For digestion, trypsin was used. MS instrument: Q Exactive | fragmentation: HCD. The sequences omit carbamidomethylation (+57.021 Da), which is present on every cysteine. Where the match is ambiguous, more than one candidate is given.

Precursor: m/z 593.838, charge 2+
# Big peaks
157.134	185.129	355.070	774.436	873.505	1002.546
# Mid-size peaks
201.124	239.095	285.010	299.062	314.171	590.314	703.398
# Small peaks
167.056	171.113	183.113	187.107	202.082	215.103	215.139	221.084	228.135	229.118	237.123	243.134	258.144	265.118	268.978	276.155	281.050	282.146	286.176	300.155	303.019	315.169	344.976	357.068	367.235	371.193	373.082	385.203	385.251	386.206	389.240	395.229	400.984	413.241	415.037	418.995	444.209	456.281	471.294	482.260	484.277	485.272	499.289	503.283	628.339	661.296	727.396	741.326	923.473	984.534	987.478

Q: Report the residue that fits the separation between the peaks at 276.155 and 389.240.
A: Gap: 113.085 | Match: leucine or isoleucine (L/I) | Residue mass: 113.084

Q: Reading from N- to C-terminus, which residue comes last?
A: Residue: lysine (K).

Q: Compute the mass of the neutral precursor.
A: 1185.661 Da, i.e. (m/z − 1.00728) × 2.

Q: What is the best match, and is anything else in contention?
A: ALEVALSNIEK
Match probability: 0.99
Other possibilities: n/a

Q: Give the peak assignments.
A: {"157.134": "a2", "171.113": "int. VA", "183.113": "int. LS-H2O", "185.129": "b2", "201.124": "int. LS", "202.082": "int. SN", "215.139": "int. LE-CO", "228.135": "int. NI", "229.118": "int. EV", "243.134": "int. LE", "258.144": "y2-H2O", "276.155": "y2", "282.146": "int. EVA-H2O", "286.176": "a3", "300.155": "int. EVA", "314.171": "b3", "386.206": "int. ALSN", "389.240": "y3", "395.229": "b4-H2O", "413.241": "b4", "444.209": "int. SNIE", "456.281": "a5", "484.277": "b5", "485.272": "y4-H2O", "503.283": "y4", "590.314": "y5", "703.398": "y6", "774.436": "y7", "873.505": "y8", "984.534": "y9-H2O", "1002.546": "y9"}

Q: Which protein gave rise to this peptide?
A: Protein RecA (recA, O67905), residues 11 to 21.

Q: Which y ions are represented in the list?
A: y2, y3, y4, y5, y6, y7, y8 and y9.

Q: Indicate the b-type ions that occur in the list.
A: b2, b3, b4 and b5.